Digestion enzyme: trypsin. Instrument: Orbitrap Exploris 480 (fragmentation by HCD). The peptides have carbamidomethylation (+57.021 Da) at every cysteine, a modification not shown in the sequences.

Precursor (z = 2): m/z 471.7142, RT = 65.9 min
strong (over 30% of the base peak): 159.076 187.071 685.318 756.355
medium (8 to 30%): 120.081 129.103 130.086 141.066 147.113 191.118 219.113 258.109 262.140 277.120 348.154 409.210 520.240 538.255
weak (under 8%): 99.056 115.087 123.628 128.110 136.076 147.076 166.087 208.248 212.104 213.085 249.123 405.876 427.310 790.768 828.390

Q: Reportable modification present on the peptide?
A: No.

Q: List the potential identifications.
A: DAAFEFDK
Confidence: firm, 99%
Next best: none close

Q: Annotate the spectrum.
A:
| m/z | ion |
|---|---|
| 147.113 | y1 |
| 262.140 | y2 |
| 409.210 | y3 |
| 538.255 | y4 |
| 685.318 | y5 |
| 756.355 | y6 |
| 187.071 | b2 |
| 258.109 | b3 |
| 129.103 | y1-H2O |
| 130.086 | y1-NH3 |
| 520.240 | y4-H2O |
| 159.076 | a2 |
| 191.118 | AF-CO internal |
| 219.113 | AF internal |
| 249.123 | FE-CO internal |
| 277.120 | FE internal |
| 348.154 | AFE internal |
| 120.081 | immonium F |

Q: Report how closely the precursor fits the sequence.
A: Calculated m/z 471.7138 implies an error of +0.8 ppm.

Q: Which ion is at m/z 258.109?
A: What appears at m/z 258.109 is b3, namely the first 3 residues (DAA), charge 1+.

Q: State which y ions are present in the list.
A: y1, y2, y3, y4, y5 and y6.